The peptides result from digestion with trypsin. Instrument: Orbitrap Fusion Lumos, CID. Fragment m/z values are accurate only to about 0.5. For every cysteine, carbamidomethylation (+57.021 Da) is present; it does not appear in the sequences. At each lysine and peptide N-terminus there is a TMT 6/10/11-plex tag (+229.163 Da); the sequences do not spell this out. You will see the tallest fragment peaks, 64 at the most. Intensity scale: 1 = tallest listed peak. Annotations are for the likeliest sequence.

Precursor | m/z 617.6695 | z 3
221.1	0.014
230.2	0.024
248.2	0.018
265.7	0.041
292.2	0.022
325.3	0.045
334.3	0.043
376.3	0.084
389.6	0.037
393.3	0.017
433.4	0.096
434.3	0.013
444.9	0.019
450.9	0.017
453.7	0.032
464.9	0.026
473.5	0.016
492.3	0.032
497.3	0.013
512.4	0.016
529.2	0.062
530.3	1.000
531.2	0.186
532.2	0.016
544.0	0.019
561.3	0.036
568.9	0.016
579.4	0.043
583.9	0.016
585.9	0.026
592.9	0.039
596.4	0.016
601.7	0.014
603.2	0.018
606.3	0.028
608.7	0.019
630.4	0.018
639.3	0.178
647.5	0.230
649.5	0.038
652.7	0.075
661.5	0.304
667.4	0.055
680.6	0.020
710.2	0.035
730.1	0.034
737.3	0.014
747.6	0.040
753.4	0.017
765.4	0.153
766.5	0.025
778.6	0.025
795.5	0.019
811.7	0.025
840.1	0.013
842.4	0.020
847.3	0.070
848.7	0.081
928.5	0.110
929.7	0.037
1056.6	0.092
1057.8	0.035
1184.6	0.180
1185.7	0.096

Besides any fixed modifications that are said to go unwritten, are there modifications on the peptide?
No, none to report.

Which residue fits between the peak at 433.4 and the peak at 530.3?
They sit 96.9 apart, and that matches proline (P) (residue mass 97.1).

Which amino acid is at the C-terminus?
K, lysine.

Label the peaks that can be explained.
* 376.3 = y1 +K
* 433.4 = y2 +G
* 530.3 = y3 +P
* 265.7 = y3++
* 667.4 = y4 +H
* 334.3 = y4++
* 795.5 = y5 +Q
* 680.6 = y9++
* 492.3 = b2 +YV
* 579.4 = b3 +S
* 765.4 = b4 +W
* 928.5 = b5 +Y
* 464.9 = b5++
* 1056.6 = b6 +Q
* 1184.6 = b7 +Q
* 592.9 = b7++
* 661.5 = b8++ +H
* 649.5 = y4-H2O
* 561.3 = b3-H2O
* 434.3 = y2 iso1
* 531.2 = y3 iso1
* 766.5 = b4 iso1
* 929.7 = b5 iso1
* 1057.8 = b6 iso1
* 1185.7 = b7 iso1

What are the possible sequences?
YVSWYQQHPGK, 99%

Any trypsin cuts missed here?
None present.

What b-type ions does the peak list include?
b2, b3, b4, b5, b6, b7 and b8.

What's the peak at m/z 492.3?
m/z 492.3: b2, the first 2 residues (YV), charge 1+.

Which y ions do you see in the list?
y1, y2, y3, y4, y5 and y9.